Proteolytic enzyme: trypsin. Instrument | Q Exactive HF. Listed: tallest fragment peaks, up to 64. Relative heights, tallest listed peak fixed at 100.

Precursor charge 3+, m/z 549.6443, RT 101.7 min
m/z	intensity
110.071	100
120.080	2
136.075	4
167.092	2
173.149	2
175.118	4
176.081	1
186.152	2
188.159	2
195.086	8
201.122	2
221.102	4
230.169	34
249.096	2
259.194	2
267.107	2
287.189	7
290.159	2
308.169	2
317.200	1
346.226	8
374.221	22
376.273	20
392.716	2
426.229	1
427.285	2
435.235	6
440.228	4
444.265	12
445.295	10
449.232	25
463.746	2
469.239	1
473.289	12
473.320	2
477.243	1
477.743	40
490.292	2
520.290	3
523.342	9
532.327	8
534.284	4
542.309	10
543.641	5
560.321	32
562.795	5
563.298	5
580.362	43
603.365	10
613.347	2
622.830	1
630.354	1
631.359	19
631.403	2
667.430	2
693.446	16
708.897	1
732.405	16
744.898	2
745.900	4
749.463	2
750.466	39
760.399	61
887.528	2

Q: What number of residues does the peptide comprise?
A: Peptide length = 12 residues.

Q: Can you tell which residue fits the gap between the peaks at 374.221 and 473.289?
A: Delta = 99.068; match: valine (V) (residue mass 99.068).

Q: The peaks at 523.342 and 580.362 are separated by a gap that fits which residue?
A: The spacing comes out at 57.020. That corresponds to glycine (G), residue mass 57.021.

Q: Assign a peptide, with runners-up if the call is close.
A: [+229.1629]-GSVSAEHGLGFK[+229.1629]
Chance of being right: 0.99

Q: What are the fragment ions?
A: {"H immonium": 110.07, "F immonium": 120.08, "int(HG-CO)": 167.09, "int(HG)": 195.09, "tag ion": 230.17, "int(EH-H2O)": 249.10, "a1": 259.19, "int(EH)": 267.11, "b1": 287.19, "int(HGL)": 308.17, "a2": 346.23, "b2": 374.22, "y1": 376.27, "b7-H2O(2+)": 440.23, "y6(2+)": 444.27, "a3": 445.30, "b7(2+)": 449.23, "b3": 473.29, "b8(2+)": 477.74, "y2": 523.34, "a4": 532.33, "b9(2+)": 534.28, "b4-H2O": 542.31, "prec-H2O(3+)": 543.64, "b4": 560.32, "b10(2+)": 562.80, "b10(2+)+i": 563.30, "y3": 580.36, "a5": 603.37, "b5-H2O": 613.35, "b5": 631.36, "y4": 693.45, "a6": 732.41, "y5": 750.47, "b6": 760.40, "y6": 887.53}

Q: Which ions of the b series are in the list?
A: b1, b2, b3, b4, b5, b6, b7, b8, b9 and b10.